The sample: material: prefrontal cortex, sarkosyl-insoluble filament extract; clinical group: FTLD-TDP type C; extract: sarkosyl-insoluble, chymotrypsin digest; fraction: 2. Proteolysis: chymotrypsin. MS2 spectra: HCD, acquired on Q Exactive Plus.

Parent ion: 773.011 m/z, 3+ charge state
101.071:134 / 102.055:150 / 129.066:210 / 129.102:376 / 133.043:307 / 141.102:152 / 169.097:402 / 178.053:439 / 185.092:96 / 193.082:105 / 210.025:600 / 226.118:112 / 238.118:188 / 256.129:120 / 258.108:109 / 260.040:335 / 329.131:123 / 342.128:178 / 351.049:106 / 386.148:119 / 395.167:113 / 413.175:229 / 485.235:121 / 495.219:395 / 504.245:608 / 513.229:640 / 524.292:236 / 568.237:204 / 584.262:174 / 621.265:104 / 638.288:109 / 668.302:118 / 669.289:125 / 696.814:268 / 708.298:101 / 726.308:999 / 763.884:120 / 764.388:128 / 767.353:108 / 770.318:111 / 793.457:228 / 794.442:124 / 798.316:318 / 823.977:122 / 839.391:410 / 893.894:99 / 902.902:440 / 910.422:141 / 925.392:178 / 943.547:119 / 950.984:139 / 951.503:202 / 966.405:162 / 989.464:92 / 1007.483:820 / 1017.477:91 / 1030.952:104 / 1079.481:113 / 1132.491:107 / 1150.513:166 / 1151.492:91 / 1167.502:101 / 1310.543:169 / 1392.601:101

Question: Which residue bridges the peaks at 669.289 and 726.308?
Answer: Spacing 57.019 -> glycine (G), residue mass 57.021.

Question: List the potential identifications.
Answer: GAEPSAPGGGGSPGAC(cam)PALGTKSC(cam)SS - 99%

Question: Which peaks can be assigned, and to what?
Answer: [(101.071, "a2"), (102.055, "imm E"), (129.066, "b2"), (133.043, "imm C(cam)"), (141.102, "internal AP-CO"), (169.097, "internal AP"), (185.092, "internal PS"), (193.082, "y2"), (226.118, "internal APG"), (238.118, "internal PSA-H2O"), (256.129, "internal PSA"), (258.108, "b3"), (386.148, "internal PGAC(cam)"), (413.175, "internal PGGGGS"), (485.235, "a6"), (495.219, "b6-H2O"), (504.245, "y10(2+)"), (513.229, "b6"), (568.237, "y5"), (584.262, "y11(2+)"), (669.289, "y6"), (696.814, "y14(2+)"), (708.298, "y7-H2O"), (726.308, "y7"), (839.391, "y8"), (893.894, "y20-H2O(2+)"), (902.902, "y20(2+)"), (910.422, "y9"), (925.392, "b12"), (989.464, "y10-H2O"), (1007.483, "y10"), (1079.481, "b14"), (1132.491, "b15-H2O"), (1150.513, "b15"), (1167.502, "y11"), (1310.543, "b16")]

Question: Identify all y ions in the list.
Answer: y2, y5, y6, y7, y8, y9, y10, y11, y14 and y20.